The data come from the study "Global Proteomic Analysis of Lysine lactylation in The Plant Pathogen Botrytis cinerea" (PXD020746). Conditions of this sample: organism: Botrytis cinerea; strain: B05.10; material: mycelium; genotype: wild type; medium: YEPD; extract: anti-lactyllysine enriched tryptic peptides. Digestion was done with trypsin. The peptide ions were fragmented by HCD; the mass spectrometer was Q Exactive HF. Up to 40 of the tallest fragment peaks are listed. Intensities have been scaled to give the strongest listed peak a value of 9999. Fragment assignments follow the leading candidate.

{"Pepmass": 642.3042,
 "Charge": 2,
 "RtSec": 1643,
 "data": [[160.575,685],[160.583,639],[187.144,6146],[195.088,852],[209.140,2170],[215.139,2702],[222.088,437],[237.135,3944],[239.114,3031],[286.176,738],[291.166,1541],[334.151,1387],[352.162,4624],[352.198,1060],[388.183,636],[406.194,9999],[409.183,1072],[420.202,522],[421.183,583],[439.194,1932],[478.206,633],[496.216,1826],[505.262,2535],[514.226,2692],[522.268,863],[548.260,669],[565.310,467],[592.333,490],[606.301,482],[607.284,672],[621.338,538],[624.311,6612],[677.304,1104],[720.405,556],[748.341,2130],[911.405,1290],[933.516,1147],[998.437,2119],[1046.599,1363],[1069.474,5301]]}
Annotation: 420.202 y4; 548.260 y5; 677.304 y6; 748.341 y7; 911.405 y8; 998.437 y9; 1069.474 y10; 215.139 b2; 286.176 b3; 187.144 a2
Sequences that fit:
1. TIASYAEQGGMR (confidence 0.99)
Formula: C53H86N16O19S | Calculated mass: 1282.5976 Da | Error: -2.9 ppm | Stretches of unproven order: T1-I2, G9-R12